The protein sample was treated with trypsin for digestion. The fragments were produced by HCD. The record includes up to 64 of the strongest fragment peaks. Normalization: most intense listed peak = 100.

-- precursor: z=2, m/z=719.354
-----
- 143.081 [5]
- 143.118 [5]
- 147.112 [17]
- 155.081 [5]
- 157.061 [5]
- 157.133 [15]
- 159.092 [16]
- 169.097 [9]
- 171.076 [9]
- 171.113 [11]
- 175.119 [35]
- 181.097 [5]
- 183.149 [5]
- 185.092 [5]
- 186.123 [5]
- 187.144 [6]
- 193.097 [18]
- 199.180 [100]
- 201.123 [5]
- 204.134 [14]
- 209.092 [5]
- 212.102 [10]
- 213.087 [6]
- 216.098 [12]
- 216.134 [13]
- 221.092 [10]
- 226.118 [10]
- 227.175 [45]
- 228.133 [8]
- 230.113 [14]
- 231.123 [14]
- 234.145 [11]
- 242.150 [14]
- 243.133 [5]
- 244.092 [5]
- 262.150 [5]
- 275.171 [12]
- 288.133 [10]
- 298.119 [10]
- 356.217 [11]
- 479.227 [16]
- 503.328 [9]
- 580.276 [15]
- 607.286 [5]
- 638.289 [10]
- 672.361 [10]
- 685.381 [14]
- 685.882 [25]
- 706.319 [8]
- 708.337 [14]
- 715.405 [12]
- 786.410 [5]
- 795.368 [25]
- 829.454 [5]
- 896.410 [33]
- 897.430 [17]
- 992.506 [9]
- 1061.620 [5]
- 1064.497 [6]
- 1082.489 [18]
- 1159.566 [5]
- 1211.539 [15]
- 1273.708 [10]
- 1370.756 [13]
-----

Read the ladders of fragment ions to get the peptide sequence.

A neutral mass of 1436.693 Da follows from the precursor at m/z 719.354 with charge 2+.

y ladder, read from the C-terminal end, beginning with water plus a proton (19.018):
y1 147.112: +128.094 = K
y2 234.145: +87.033 = S
y4 479.227: +245.082 = a gap that fits M + N (order open)
y5 607.286: +128.059 = Q
y6 708.337: +101.051 = T
y7 795.368: +87.031 = S
y8 896.410: +101.042 = T
y9 1082.489: +186.079 = W
y10 1211.539: +129.050 = E
From the end of the y ladder to the whole peptide (MH+): 226.16 = a gap consistent with L/I + L/I

For the b series, read from the N-terminus and start from a proton (1.007):
b2 227.175: +226.168 = a gap consistent with L/I + L/I
b3 356.217: +129.042 = E

Result: [226.168 Da]EWTSTQ[245.082 Da]SK, incomplete where a mass is shown.

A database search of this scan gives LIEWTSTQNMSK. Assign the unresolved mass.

Gap 226.168 -> LI (226.168)
Gap 245.082 -> NM (245.083)
The whole peptide comes to 1436.697 Da, against 1436.693 measured.

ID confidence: secure
Fragment assignments:
y1 +K 147.112
y2 +S 234.145
y4 +NM 479.227
y5 +Q 607.286
y6 +T 708.337
y7 +S 795.368
y8 +T 896.410
y9 +W 1082.489
y10 +E 1211.539
b2 +LI 227.175
b3 +E 356.217
y2-H2O 216.134
y9-H2O 1064.497
a2 199.180
TQ-H2O internal 212.102
TQ internal 230.113
IE internal 243.133
WT internal 288.133
immonium W 159.092